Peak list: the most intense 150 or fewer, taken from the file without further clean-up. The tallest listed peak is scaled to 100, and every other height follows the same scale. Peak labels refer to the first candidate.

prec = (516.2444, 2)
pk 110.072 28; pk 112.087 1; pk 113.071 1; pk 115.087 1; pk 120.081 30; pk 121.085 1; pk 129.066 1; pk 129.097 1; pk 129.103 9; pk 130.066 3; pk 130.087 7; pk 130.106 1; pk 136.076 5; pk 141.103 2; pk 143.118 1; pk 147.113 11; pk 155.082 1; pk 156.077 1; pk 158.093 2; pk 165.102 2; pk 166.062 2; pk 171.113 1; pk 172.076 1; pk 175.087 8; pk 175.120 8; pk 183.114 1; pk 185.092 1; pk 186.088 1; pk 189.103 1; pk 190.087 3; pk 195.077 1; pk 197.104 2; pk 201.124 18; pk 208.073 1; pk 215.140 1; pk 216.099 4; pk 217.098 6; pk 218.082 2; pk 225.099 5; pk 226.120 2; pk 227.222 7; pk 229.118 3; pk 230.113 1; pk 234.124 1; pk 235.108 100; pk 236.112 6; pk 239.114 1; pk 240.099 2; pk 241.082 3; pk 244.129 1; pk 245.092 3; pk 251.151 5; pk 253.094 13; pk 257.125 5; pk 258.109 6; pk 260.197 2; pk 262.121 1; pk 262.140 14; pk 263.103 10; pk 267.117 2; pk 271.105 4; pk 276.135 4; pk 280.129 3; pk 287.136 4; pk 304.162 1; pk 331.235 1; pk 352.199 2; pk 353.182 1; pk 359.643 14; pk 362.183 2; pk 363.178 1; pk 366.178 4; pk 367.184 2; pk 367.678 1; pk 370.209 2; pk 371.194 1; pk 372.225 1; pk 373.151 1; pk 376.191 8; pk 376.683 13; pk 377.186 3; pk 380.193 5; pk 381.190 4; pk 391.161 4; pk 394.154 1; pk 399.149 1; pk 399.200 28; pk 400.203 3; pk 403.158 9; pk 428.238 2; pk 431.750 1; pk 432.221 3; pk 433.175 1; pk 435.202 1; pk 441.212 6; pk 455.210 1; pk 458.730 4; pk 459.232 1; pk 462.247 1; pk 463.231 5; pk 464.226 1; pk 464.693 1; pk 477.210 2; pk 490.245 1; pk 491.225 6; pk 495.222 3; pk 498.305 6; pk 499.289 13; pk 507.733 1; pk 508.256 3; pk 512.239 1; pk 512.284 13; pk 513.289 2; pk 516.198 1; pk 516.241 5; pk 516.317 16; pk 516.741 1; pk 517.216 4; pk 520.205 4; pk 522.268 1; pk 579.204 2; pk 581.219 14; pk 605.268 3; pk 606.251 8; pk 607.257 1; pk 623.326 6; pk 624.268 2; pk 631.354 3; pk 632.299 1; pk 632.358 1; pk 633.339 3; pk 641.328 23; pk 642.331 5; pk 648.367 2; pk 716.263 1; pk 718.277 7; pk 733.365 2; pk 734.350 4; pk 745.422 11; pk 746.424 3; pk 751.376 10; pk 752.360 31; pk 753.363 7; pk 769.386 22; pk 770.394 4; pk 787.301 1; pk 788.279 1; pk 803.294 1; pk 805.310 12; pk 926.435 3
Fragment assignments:
110.072 immonium H
120.081 immonium F
121.085 immonium F isotope
129.103 y(1)-H2O
130.087 y(1)-NH3
130.106 y(1)-H2O isotope
147.113 y(1)
225.099 int HD-CO
230.113 int QE-CO
235.108 a(2)
236.112 a(2) isotope
240.099 int QE-H2O
244.129 y(2)-H2O
245.092 b(2)-H2O
251.151 int IH
253.094 int HD
258.109 int QE
262.140 y(2)
263.103 b(2)
276.135 int FQ
353.182 int QEI-H2O
362.183 int EIH-H2O
366.178 int IHD
367.184 int IHD isotope
371.194 int QEI
373.151 b(3)-H2O
376.191 y(6)-H2O++
376.683 y(6)-NH3++
377.186 y(6)-NH3++ isotope
380.193 int EIH
381.190 y(3)-H2O
391.161 b(3)
399.200 y(3)
400.203 y(3) isotope
458.730 y(7)++
459.232 y(7)++ isotope
495.222 int EIHD
507.733 precursor-NH3++
508.256 int QEIH
512.284 y(4)
513.289 y(4) isotope
516.241 precursor++
516.741 precursor++ isotope
520.205 b(4)
641.328 y(5)
642.331 y(5) isotope
751.376 y(6)-H2O
752.360 y(6)-NH3
753.363 y(6)-NH3 isotope
769.386 y(6)
770.394 y(6) isotope
Proposed peptide: DFQEIHDK
ID confidence: confident, 99%
Modified residues: none | Elemental formula: C45H66N12O16 | Bond coverage: 7 of 7 | Protein: Rapunzel 2 (rpz2, B9VEN1) | Location: 56-63 | Species: Danio rerio | Order not shown by the fragments: none

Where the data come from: organism=Danio rerio. Cleavage enzyme: trypsin. Note that fragmentation was by HCD.